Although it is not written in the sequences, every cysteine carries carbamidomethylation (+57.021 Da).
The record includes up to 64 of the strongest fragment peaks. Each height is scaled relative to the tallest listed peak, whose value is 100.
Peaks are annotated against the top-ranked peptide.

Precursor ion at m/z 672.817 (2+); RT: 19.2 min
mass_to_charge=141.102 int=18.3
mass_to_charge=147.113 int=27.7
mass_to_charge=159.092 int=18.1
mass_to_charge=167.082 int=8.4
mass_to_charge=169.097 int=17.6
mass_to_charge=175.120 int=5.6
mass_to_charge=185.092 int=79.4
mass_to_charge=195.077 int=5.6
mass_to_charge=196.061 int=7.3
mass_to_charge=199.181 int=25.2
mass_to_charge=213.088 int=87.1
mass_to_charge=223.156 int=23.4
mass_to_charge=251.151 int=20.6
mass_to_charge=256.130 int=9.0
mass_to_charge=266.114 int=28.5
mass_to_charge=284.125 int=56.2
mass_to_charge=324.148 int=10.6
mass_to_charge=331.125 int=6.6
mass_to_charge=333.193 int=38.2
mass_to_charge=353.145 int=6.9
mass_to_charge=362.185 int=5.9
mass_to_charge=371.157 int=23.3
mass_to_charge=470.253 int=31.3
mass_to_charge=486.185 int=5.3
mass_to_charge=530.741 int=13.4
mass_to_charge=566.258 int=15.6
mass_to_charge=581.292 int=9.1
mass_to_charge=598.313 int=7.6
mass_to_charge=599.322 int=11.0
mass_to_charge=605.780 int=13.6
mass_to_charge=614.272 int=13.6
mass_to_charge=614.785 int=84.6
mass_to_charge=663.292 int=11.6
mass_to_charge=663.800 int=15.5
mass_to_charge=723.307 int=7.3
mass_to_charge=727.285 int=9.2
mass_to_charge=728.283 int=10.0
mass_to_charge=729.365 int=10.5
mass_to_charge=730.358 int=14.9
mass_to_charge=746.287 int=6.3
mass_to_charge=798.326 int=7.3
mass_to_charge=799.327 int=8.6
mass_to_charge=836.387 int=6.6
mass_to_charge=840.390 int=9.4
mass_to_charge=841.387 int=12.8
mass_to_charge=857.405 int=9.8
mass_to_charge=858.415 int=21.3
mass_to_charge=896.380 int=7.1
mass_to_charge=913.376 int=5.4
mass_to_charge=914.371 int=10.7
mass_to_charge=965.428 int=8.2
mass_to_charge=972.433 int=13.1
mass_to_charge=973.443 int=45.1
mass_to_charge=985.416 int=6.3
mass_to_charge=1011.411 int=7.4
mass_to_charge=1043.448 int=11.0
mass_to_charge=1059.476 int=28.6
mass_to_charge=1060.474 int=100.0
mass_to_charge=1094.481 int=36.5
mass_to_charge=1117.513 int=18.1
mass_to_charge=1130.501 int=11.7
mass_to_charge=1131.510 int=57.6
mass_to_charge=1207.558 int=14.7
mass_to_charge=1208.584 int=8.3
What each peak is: y1 175.120; a2 223.156; b2 251.151; b3-H2O 362.185; precursor-H2O++ 663.800; y6 723.307; y7 836.387; y8 965.428; y9 1094.481; y10 1207.558
Peptide: HLEEISNMSER (0.90)
Modified residues: none
Calculated monoisotopic mass: 1343.6140 Da
Bonds covered: 6 of 10
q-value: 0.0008
Measured neutral mass: 1343.619 Da
Stretches of unproven order: S6-E10
Apparently also in the isolation window: DPASDQMQHWK, charge 2, m/z 671.80; its peaks: y1 147.113; b2 213.088; b3 284.125; y2 333.193; b4 371.157; y3 470.253; b5 486.185; y6 857.405; y7 972.433; y9 1130.501

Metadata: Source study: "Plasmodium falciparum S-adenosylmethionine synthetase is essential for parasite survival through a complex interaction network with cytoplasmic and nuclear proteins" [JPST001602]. The protein sample was treated with trypsin for digestion. Fragmented using HCD.